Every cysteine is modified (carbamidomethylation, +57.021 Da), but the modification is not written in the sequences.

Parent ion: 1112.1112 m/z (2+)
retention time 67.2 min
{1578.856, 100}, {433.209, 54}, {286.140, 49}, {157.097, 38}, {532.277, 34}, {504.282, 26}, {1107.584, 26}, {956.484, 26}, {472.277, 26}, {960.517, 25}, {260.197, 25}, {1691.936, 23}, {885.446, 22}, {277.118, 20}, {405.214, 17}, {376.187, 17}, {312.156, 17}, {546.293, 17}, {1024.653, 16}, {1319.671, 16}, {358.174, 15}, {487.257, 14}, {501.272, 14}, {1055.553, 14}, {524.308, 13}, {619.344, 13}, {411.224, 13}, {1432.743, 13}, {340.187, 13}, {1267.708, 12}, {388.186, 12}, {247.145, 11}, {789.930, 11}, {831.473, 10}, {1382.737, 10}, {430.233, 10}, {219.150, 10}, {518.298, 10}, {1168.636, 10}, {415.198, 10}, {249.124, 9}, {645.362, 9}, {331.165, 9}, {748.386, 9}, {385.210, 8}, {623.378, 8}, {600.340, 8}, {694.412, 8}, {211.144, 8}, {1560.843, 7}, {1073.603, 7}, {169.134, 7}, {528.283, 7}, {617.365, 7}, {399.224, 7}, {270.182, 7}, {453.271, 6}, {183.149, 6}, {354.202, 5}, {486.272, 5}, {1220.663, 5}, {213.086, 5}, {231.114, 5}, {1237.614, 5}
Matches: {"GVEFVLPVDVLVAHEFPDLK": "confident"}
Modified residues: none
Molecular formula: C106H163N23O29
Calculated mass: 2222.1987 Da
Error: +4.1 ppm
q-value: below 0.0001
Measured neutral mass: 2222.208 Da
Interpreted peaks: 157.097 b2; 183.149 int(LP-CO); 211.144 int(LP); 213.086 int(PD); 219.150 int(FV-CO); 247.145 int(FV); 249.124 int(EF-CO); 260.197 y2; 277.118 int(EF); 286.140 b3; 312.156 int(PVD); 358.174 int(VEF-H2O); 376.187 int(VEF); 405.214 a4; 411.224 int(PVDV); 415.198 b4-H2O; 433.209 b4; 472.277 y4; 504.282 a5; 524.308 int(PVDVL); 532.277 b5; 617.365 a6; 619.344 y5; 623.378 int(PVDVLV); 645.362 b6; 748.386 y6; 789.930 y14^2+; 885.446 y7; 956.484 y8; 1055.553 y9; 1168.636 y10; 1382.737 y12; 1560.843 y14-H2O; 1578.856 y14; 1691.936 y15

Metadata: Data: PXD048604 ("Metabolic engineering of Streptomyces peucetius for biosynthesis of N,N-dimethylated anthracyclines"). The sample is from Streptomyces peucetius subsp. caesius. Proteins were proteolysed with trypsin. Fragmentation was carried out by HCD, with Q Exactive HF as the instrument.